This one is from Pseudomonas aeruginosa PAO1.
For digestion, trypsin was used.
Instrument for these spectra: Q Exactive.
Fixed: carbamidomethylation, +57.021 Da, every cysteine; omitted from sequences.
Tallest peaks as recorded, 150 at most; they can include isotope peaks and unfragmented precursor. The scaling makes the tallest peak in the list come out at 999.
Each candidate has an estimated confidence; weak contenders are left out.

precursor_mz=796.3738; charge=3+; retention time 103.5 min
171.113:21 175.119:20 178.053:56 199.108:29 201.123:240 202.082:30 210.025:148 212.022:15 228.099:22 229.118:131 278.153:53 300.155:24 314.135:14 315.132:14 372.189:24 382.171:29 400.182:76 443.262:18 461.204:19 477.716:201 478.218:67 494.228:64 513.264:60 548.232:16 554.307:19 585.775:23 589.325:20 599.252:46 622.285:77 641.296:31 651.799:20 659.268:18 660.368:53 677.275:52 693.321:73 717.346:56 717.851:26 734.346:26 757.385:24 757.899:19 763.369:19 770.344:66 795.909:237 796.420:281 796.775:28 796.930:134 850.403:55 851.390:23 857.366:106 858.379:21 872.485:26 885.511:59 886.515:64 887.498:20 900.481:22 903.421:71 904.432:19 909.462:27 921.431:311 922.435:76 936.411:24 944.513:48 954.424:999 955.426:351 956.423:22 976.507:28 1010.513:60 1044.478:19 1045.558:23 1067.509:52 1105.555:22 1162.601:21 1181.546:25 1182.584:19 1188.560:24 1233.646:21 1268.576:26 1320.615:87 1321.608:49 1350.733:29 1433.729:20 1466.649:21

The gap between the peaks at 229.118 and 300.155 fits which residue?
The residue matching the gap of 71.037 is alanine (A), residue mass 71.037.

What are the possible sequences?
  DLAGDKYSAPTSNLPSEFSEMK | very strong

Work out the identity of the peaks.
mz,ion
171.113,int. PT-CO
199.108,int. PT
201.123,a2
202.082,int. SN
229.118,b2
278.153,y2
300.155,b3
314.135,int. PSE
372.189,int. AGDK
400.182,int. PTSN
461.204,int. PSEF
477.716,y8 2+
478.218,y8 2+ iso1
494.228,y4
513.264,int. PTSNL
548.232,int. PSEFS
641.296,y5
651.799,b13-H2O 2+
677.275,int. PSEFSE
717.346,b14 2+
717.851,b14 2+ iso1
763.369,b7
770.344,y6
850.403,b8
857.366,y7
903.421,b9-H2O
904.432,b9-H2O iso1
921.431,b9
922.435,b9 iso1
936.411,y8-H2O
954.424,y8
955.426,y8 iso1
956.423,y8 iso2
1044.478,y19 2+
1067.509,y9
1181.546,y10
1188.560,b12-H2O
1268.576,y11
1320.615,b13
1321.608,b13 iso1

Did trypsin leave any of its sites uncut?
The number of missed sites is 1: after K6.

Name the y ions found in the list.
y2, y4, y5, y6, y7, y8, y9, y10, y11 and y19.

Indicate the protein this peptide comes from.
Glucans biosynthesis protein G (opgG, Q9HUA5), residues 47 to 68.

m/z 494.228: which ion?
m/z 494.228, ion y4, the last 4 residues (SEMK), charge 1+.